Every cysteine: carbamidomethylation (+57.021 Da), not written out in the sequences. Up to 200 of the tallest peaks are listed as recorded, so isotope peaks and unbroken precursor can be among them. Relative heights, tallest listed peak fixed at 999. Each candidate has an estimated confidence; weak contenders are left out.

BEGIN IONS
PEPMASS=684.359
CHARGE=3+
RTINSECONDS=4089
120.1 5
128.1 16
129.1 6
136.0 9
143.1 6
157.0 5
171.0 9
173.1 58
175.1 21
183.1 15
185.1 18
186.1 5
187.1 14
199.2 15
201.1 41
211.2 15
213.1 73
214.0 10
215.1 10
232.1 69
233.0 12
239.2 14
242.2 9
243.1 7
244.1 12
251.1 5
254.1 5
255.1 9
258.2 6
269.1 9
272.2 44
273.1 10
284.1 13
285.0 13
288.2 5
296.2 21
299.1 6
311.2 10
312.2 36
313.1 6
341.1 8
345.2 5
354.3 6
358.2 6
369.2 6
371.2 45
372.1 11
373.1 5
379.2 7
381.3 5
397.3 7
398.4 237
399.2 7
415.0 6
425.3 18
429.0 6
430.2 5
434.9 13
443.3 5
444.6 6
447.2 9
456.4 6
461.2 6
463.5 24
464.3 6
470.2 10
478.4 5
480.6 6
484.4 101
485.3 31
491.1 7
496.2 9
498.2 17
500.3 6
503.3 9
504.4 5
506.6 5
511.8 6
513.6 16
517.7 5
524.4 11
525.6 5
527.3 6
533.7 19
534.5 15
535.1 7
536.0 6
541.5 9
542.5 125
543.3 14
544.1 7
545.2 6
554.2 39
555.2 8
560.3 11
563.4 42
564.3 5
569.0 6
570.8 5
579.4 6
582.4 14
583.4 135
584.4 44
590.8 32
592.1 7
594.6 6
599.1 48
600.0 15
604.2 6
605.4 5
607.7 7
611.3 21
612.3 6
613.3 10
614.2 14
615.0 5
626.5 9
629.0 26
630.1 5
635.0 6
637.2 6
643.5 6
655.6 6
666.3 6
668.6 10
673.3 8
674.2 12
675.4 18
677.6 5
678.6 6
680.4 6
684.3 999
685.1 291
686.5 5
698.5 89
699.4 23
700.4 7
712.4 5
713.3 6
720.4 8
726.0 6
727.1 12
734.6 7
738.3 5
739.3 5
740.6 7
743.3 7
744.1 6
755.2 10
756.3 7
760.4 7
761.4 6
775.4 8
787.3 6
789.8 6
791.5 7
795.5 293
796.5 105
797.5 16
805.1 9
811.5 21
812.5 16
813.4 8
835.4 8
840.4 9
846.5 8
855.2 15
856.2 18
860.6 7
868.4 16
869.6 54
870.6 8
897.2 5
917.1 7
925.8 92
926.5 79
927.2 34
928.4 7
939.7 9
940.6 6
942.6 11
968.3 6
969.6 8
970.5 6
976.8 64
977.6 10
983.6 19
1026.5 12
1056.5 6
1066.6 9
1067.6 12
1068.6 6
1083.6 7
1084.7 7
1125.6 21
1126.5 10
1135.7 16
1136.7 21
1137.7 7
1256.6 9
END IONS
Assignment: VTIERPN(+0.98)GAEGMPDVIVPR (high, 98%)
Elemental formula: C88H147N25O29S
Monoisotopic mass: 2050.0517 Da
Explained intensity: 35%
Cleavages seen: 14 of 18
Neutral mass: 2050.055 Da
Residues whose order the peaks leave open: E4-N7, A9-E10
Fragment annotation: 795.5 -> y7 | 398.4 -> y7(2+) | 583.4 -> y5 | 796.5 -> y7 isotope | 484.4 -> y4 | 925.8 -> y17(2+) | 698.5 -> y6 | 926.5 -> y8 | 976.8 -> y18(2+) | 173.1 -> a2 | 869.6 -> y16(2+) | 371.2 -> y3 | 272.2 -> y2 | 584.4 -> y5 isotope | 563.4 -> b11(2+) | 201.1 -> b2 | 485.3 -> y4 isotope | 629.0 -> b12(2+) | 699.4 -> y6 isotope | 811.5 -> b7 | 175.1 -> y1 | 1125.6 -> b11 | 983.6 -> y9 | 868.4 -> b8 | 372.1 -> y3 isotope | 1126.5 -> b11 isotope | 1256.6 -> b12

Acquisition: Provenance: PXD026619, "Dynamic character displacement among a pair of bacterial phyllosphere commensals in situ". The study covers Rhizobium sp. Leaf68 and Sphingomonas sp. Leaf257. Enzyme used for proteolysis: trypsin. Fragmentation was carried out by HCD, with Orbitrap Fusion as the instrument. MS2 resolution: low (0.5 m/z tolerance).